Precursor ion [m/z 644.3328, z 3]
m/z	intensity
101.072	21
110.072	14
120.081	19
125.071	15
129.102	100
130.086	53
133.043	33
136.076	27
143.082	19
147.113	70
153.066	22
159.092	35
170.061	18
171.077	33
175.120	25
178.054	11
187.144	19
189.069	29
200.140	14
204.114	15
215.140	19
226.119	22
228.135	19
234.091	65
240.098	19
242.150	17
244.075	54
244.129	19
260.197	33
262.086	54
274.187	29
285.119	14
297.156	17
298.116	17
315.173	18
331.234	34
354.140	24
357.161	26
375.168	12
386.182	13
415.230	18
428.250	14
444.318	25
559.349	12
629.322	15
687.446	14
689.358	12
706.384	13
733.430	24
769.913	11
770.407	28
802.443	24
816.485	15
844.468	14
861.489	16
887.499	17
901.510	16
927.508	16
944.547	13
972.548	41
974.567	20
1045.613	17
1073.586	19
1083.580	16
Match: C[Carbamidomethyl]TIQQNLEQEKDIAIK
Est. probability: 0.99
Could also be: none
Chemical formula: C81H139N23O29S | Explained intensity: 47% | Source protein: Centrosomal protein of 152 kDa (CEP152, O94986) | Protein positions: 818-833 | Organism: Homo sapiens
Fragment matches: 101.072 is immonium Q | 129.102 is y1-H2O | 130.086 is y1-NH3 | 133.043 is a1 | 147.113 is y1 | 234.091 is a2 | 244.075 is b2-H2O | 260.197 is y2 | 262.086 is b2 | 331.234 is y3 | 357.161 is b3-H2O | 375.168 is b3 | 428.250 is int. KDIA | 444.318 is y4 | 559.349 is y5 | 687.446 is y6 | 769.913 is y13-H2O++ | 770.407 is y13-NH3++ | 816.485 is y7 | 927.508 is y8-NH3 | 944.547 is y8 | 1073.586 is y9

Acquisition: The sample originates from Homo sapiens. Sample conditions: material: purified centrosomes; extract: centrosome fraction; method: nanoLC-MS/MS, Q Exactive. The peptides result from digestion with trypsin. Fragmentation: HCD.